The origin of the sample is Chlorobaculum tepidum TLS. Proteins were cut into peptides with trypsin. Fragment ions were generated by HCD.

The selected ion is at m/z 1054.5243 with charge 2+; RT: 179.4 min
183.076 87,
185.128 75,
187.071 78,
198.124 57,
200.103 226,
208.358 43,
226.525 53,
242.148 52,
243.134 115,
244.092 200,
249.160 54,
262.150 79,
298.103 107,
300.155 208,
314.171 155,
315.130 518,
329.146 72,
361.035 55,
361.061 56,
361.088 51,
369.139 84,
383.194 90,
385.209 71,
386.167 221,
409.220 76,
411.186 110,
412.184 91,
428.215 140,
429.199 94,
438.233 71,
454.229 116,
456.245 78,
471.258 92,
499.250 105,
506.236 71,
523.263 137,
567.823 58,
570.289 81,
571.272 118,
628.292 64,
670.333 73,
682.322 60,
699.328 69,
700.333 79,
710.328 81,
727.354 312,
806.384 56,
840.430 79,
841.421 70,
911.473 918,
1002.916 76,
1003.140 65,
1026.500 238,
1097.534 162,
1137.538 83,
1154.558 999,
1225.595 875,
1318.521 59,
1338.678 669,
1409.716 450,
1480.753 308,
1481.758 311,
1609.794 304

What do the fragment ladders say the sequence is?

The precursor m/z of 1054.5243 at charge 2+ translates to a neutral mass of 2107.034 Da.

Take water plus a proton (19.018) as the start and read the y series from the C-terminus:
y2 262.150: +243.132 = a gap that may be D + K, or R + S (this step gives no order)
y3 409.220: +147.070 = F
y4 523.263: +114.043 = N
y5 670.333: +147.070 = F
y6 727.354: +57.021 = G
y7 840.430: +113.076 = L/I
y8 911.473: +71.043 = A
y9 1026.500: +115.027 = D
y10 1097.534: +71.034 = A
y11 1154.558: +57.024 = G
y12 1225.595: +71.037 = A
y13 1338.678: +113.083 = L/I
y14 1409.716: +71.038 = A
y15 1480.753: +71.037 = A
y16 1609.794: +129.041 = E
From: last y ion; to: whole peptide (MH+); difference: 498.25 = residues left unassigned

In the b series, reading runs from the N-terminus and begins at a proton (1.007):
b2 200.103: +199.096 = a gap that may be A + Q (this step gives no order)
b3 315.130: +115.027 = D
b4 386.167: +71.037 = A
b5 499.250: +113.083 = L/I
b6 628.292: +129.042 = E
b7 699.328: +71.036 = A

So far the sequence reads [199.096 Da]DALEAALAGADALGFNF[243.132 Da], with masses in place of the unread parts. Mass does not tell L from I, so L stands for either.

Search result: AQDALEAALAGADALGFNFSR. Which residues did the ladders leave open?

AQ weighs 199.096, for the gap of 199.096.
SR weighs 243.133, for the gap of 243.132.
The whole peptide comes to 2107.033 Da, against 2107.034 measured.

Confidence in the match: 99%
Ion assignments:
  262.150 y2
  409.220 y3
  523.263 y4
  670.333 y5
  727.354 y6
  840.430 y7
  911.473 y8
  1026.500 y9
  1097.534 y10
  1154.558 y11
  1225.595 y12
  1338.678 y13
  1409.716 y14
  1480.753 y15
  1609.794 y16
  200.103 b2
  315.130 b3
  386.167 b4
  499.250 b5
  628.292 b6
  699.328 b7
  506.236 y4-NH3
  710.328 y6-NH3
  1137.538 y11-NH3
  183.076 b2-NH3
  298.103 b3-NH3
  369.139 b4-NH3
  471.258 a5
  185.128 AL internal
  187.071 DA internal
  242.148 LAG internal
  243.134 LE internal
  244.092 QD internal
  300.155 DAL internal
  314.171 ALE internal
  385.209 ALEA internal
  428.215 QDAL internal
  429.199 DALE internal
  1481.758 y15 isotope